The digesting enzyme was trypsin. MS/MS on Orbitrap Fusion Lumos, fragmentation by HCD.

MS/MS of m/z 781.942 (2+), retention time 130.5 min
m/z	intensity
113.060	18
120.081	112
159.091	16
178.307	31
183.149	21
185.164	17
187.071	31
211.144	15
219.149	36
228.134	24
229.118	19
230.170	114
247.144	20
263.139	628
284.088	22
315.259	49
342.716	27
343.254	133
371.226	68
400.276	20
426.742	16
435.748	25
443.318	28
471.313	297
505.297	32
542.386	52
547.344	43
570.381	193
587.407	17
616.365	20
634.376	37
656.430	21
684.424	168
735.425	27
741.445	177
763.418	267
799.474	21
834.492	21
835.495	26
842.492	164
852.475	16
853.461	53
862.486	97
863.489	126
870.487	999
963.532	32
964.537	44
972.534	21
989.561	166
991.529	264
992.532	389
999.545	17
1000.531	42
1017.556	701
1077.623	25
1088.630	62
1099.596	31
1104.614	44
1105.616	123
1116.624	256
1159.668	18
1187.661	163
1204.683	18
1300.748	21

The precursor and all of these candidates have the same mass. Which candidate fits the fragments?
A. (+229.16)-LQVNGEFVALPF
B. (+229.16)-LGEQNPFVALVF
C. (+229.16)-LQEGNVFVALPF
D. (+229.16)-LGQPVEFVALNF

Option: A; peptide: (+229.16)-LQVNGEFVALPF. In terms of matched b and y ions, the counts are 11 for A, 2 for B, 9 for C and 2 for D.

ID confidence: very strong, 99%
Marked peaks: 120.081 [imm F] | 183.149 [internal LP-CO] | 187.071 [internal GE] | 211.144 [internal LP] | 219.149 [internal FV-CO] | 228.134 [internal QV] | 230.170 [whole tag] | 247.144 [internal FV] | 263.139 [y2] | 315.259 [a1] | 343.254 [b1] | 443.318 [a2] | 471.313 [b2] | 542.386 [a3] | 570.381 [b3] | 656.430 [a4] | 684.424 [b4] | 741.445 [b5] | 842.492 [a6] | 852.475 [b6-H2O] | 853.461 [b6-NH3] | 870.487 [b6] | 989.561 [a7] | 999.545 [b7-H2O] | 1000.531 [b7-NH3] | 1017.556 [b7] | 1088.630 [a8] | 1099.596 [b8-NH3] | 1116.624 [b8] | 1159.668 [a9] | 1187.661 [b9] | 1300.748 [b10]